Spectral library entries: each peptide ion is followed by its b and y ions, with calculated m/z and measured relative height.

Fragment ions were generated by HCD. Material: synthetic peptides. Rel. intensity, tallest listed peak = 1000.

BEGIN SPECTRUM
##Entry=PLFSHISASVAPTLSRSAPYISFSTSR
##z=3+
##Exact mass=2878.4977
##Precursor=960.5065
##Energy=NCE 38
M/Z	Relative	Annotation
175.119	730	y1
211.144	600	b2
262.151	100	y2
358.213	190	b3
427.232	110	b8++
445.245	100	b4
450.231	70	y4
582.303	350	b5
597.299	60	y5
684.331	160	y6
695.388	100	b6
797.415	100	y7
885.463	130	y16++
960.479	1000	y8
970.515	90	y18++
1039.557	70	b10
1049.550	170	y20++
1057.531	270	y9
1093.066	710	y21++
1128.568	140	y10
1149.608	350	y22++
1215.600	150	y11
1261.654	80	y24++
END SPECTRUM

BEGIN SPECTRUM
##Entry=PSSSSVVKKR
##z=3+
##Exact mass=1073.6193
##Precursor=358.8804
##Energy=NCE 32
M/Z	Relative	Annotation
175.119	810	y1
185.092	130	b2
265.692	110	y4++
272.124	40	b3
303.214	390	y2
315.227	80	y5++
358.742	140	y6++
359.156	60	b4
402.259	150	y7++
431.309	750	y3
445.775	180	y8++
446.188	70	b5
489.291	120	y9++
530.377	1000	y4
629.446	330	y5
716.478	430	y6
803.510	390	y7
890.542	30	y8
END SPECTRUM

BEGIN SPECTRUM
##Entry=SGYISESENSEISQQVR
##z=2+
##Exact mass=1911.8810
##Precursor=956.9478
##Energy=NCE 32
M/Z	Relative	Annotation
175.119	270	y1
274.187	140	y2
308.124	1000	b3
402.246	210	y3
421.208	110	b4
508.240	80	b5
530.305	130	y4
617.337	750	y5
637.283	40	b6
730.421	320	y6
859.463	200	y7
946.495	320	y8
967.400	20	b9
1054.432	30	b10
1060.538	410	y9
1183.475	20	b11
1189.581	310	y10
1276.613	760	y11
1405.655	310	y12
1492.687	900	y13
1605.771	70	y14
END SPECTRUM

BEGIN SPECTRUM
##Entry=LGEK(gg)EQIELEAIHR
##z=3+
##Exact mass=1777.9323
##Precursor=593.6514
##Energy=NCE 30
M/Z	Relative	Annotation
156.593	40	y2++
171.113	170	b2
175.119	190	y1
300.155	50	b3
312.178	210	y2
313.174	60	y5++
336.172	60	b5++
369.716	140	y6++
400.201	180	b6++
425.262	240	y3
434.238	240	y7++
456.743	100	b7++
490.780	110	y8++
496.299	620	y4
521.264	120	b8++
542.293	80	b4
619.330	100	y10++
625.342	1000	y5
642.328	60	b10++
671.336	170	b5
738.426	980	y6
740.399	200	y11++
799.394	670	b6
804.921	100	y12++
833.431	340	y13++
867.468	890	y7
912.479	280	b7
980.552	180	y8
1041.521	260	b8
1108.611	70	y9
1154.605	50	b9
END SPECTRUM

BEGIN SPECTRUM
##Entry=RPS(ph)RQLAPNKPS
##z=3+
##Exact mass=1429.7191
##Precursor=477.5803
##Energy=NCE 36
M/Z	Relative	Annotation
203.103	1000	y2
254.161	190	b2
271.650	10	y5++
331.198	40	y3
353.163	50	b5++
409.705	60	b6++
542.293	40	y5
889.440	40	b7
END SPECTRUM

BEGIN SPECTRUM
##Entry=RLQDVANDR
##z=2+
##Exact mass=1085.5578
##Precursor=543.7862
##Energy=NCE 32
M/Z	Relative	Annotation
175.119	1000	y1
513.278	720	b4
574.294	780	y5
612.346	190	b5
683.383	180	b6
797.426	140	b7
817.380	120	y7
912.453	810	b8
930.464	310	y8
END SPECTRUM

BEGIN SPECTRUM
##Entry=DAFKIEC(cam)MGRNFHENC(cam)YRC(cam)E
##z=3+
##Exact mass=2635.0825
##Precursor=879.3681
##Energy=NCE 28
M/Z	Relative	Annotation
187.071	143	b2
334.140	143	b3
462.235	95	b4
575.319	238	b5
584.219	95	y8++
704.361	95	b6
803.866	95	b13++
821.336	190	y12++
868.388	143	b14++
886.856	143	y13++
901.329	143	y6
966.871	381	y14++
1030.372	143	y7
1031.393	905	y15++
1087.935	1000	y16++
1151.982	286	y17++
1167.431	48	y8
1225.516	95	y18++
END SPECTRUM

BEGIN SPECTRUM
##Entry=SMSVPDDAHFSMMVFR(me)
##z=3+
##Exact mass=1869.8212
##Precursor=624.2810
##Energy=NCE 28
M/Z	Relative	Annotation
189.135	30	y1
219.080	160	b2
306.112	90	b3
336.203	10	y2
534.760	70	y8++
566.312	10	y4
570.278	50	y9++
627.792	60	y10++
685.305	40	y11++
697.352	30	y5
733.831	1000	y12++
783.366	70	y13++
784.384	140	y6
826.882	190	y14++
931.453	150	y7
1068.512	70	y8
1139.549	30	y9
1466.656	30	y12
END SPECTRUM

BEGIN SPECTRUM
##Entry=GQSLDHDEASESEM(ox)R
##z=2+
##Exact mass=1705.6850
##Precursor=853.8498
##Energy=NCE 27
M/Z	Relative	Annotation
175.119	118	y1
186.087	294	b2
273.119	294	b3
322.154	235	y2
386.203	59	b4
501.230	177	b5
538.229	294	y4
603.738	647	y10++
638.289	353	b6
661.252	294	y11++
667.272	118	y5
717.794	294	y12++
753.316	471	b7
754.304	412	y6
761.310	1000	y13++
825.341	353	y7
882.359	294	b8
953.396	294	b9
954.383	529	y8
1040.428	59	b10
1069.410	588	y9
1169.471	235	b11
1206.469	529	y10
1256.503	59	b12
1321.496	412	y11
1385.545	235	b13
1521.612	118	y13
END SPECTRUM

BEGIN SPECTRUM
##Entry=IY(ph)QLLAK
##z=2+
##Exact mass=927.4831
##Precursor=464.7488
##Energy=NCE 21
M/Z	Relative	Annotation
147.113	350	y1
218.150	480	y2
331.234	210	y3
357.121	500	b2
444.318	170	y4
485.180	360	b3
572.377	550	y5
598.264	430	b4
711.348	230	b5
782.385	140	b6
815.406	1000	y6
END SPECTRUM

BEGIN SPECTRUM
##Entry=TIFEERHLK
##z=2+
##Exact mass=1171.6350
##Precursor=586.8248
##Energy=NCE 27
M/Z	Relative	Annotation
147.113	140	y1
215.139	330	b2
260.197	120	y2
341.703	10	y5++
362.207	60	b3
397.256	40	y3
406.225	20	y6++
457.230	170	b7++
479.759	740	y7++
491.250	20	b4
513.772	200	b8++
536.301	160	y8++
553.357	120	y4
620.293	20	b5
682.399	160	y5
776.394	80	b6
811.442	200	y6
913.453	250	b7
958.510	1000	y7
1026.537	190	b8
END SPECTRUM

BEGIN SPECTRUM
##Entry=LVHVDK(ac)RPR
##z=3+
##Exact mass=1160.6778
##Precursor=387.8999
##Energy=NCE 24
M/Z	Relative	Annotation
175.119	30	y1
213.160	40	b2
272.172	30	y2
299.693	680	y4++
357.206	50	y5++
406.741	160	y6++
475.270	1000	y7++
524.804	210	y8++
564.314	80	b5
598.378	30	y4
713.405	10	y5
END SPECTRUM

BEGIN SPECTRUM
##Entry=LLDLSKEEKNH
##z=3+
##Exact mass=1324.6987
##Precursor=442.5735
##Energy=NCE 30
M/Z	Relative	Annotation
156.077	290	y1
227.175	130	b2
270.120	80	y2
342.202	50	b3
392.701	70	y6++
398.215	40	y3
436.217	260	y7++
492.759	250	y8++
527.257	80	y4
550.273	1000	y9++
606.815	510	y10++
656.300	130	y5
784.395	60	y6
871.427	100	y7
END SPECTRUM